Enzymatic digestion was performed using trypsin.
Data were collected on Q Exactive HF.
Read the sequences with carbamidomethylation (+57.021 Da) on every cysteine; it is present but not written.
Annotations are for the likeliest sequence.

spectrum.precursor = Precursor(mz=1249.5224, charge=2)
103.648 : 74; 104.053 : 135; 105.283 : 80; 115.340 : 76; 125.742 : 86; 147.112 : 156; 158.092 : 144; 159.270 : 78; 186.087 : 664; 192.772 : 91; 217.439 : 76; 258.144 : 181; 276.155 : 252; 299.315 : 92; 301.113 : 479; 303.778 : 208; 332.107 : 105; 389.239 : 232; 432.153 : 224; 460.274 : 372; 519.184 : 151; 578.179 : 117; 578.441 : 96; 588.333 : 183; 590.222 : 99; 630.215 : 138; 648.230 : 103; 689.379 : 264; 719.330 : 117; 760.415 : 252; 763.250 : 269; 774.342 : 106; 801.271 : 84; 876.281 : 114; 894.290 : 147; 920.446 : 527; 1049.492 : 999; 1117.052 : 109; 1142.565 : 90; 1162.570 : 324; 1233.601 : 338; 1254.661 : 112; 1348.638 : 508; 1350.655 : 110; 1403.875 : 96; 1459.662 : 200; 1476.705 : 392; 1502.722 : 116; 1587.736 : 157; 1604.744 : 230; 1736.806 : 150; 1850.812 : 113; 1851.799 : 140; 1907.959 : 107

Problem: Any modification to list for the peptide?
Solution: No modification to report.

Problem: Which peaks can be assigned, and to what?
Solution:
mz,ion
147.112,y1 +K
276.155,y2 +E
389.239,y3 +I
460.274,y4 +A
588.333,y5 +Q
689.379,y6 +T
760.415,y7 +A
920.446,y8 +C
1049.492,y9 +E
1162.570,y10 +I
1233.601,y11 +A
1348.638,y12 +D
1476.705,y13 +Q
1604.744,y14 +Q
1850.812,y16 +DM
186.087,b2 +NA
301.113,b3 +D
432.153,b4 +M
519.184,b5 +S
648.230,b6 +E
763.250,b7 +D
894.290,b8 +M
258.144,y2-18
1459.662,y13-17
1587.736,y14-17
630.215,b6-18
876.281,b8-18
158.092,a2
332.107,SED internal
104.053,immonium M

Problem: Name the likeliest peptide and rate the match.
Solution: {"NADMSEDMQQDAIECATQAIEK": "near certain, 99%"}

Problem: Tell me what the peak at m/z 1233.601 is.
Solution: m/z: 1233.601 | Ion: y11 | Description: the last 11 residues (AIECATQAIEK), charge 1+